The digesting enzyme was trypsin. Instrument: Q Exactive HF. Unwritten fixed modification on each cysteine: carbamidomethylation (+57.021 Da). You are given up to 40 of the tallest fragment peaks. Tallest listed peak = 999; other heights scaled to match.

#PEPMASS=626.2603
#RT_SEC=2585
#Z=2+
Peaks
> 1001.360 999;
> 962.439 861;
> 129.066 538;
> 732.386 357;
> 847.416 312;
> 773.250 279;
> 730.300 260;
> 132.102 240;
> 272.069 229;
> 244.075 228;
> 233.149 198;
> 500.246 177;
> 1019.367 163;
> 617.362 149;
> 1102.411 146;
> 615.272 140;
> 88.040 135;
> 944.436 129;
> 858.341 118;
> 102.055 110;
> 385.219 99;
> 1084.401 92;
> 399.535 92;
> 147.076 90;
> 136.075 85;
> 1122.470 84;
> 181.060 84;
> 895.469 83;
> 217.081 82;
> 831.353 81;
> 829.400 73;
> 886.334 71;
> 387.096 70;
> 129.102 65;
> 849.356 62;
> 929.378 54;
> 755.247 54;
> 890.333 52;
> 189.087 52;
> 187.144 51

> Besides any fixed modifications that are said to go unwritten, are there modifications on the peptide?
None to report.

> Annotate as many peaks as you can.
imm D at 88.04, a1 at 102.06, y1 at 132.10, internal DT-CO at 189.09, internal DT at 217.08, y2 at 233.15, b2-H2O at 272.07, internal DRL at 385.22, b3-H2O at 387.10, internal DDRL at 500.25, y5 at 617.36, y6 at 732.39, b6-H2O at 773.25, y7-H2O at 829.40, y7 at 847.42, b7-H2O at 886.33, y8-H2O at 944.44, y8 at 962.44, b8-H2O at 1001.36, b8 at 1019.37, b9-H2O at 1102.41, y9 at 1122.47

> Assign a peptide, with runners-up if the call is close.
1. ECDDDRLDTL 99%

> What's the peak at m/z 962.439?
What appears at m/z 962.439 is y8, namely the last 8 residues (DDDRLDTL), charge 1+.

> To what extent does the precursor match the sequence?
Theoretical m/z 626.2615; mass error -2.0 ppm.

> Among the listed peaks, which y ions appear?
y1, y2, y5, y6, y7, y8 and y9.